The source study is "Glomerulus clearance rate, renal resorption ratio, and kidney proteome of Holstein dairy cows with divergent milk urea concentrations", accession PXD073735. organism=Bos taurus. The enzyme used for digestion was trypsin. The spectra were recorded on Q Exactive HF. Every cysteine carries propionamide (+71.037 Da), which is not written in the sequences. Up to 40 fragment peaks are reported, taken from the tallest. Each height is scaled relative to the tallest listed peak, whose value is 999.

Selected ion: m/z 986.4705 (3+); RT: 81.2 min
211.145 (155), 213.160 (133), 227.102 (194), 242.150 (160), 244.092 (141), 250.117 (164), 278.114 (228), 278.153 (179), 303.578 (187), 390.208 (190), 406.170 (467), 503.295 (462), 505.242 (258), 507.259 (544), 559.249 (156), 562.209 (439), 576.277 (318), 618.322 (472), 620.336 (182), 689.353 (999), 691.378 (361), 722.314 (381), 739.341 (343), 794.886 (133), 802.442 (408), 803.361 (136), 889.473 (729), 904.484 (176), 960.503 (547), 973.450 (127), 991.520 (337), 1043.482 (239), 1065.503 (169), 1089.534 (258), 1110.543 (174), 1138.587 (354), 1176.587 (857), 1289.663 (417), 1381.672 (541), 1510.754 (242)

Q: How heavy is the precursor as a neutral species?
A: Multiplying (m/z − 1.00728) by 3 gives a neutral mass of 2956.390 Da.

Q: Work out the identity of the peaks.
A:
390.208,y3
503.295,y4
618.322,y5
689.353,y6
802.442,y7
889.473,y8
960.503,y9
1089.534,y10
1176.587,y11
1289.663,y12
278.114,b2
406.170,b3
505.242,b4
576.277,b5
739.341,b6
559.249,b5-NH3
722.314,b6-NH3
250.117,a2

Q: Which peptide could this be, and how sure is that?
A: {"NYQVAYPDCSPVM[Oxidation]ILSEASLADLNTR": "99%"}

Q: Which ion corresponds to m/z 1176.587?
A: The peak at m/z 1176.587 is assigned to y11, which represents the last 11 residues (SEASLADLNTR), charge 1+.

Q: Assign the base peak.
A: That peak, m/z 689.353, is y6: the last 6 residues (ADLNTR), charge 1+.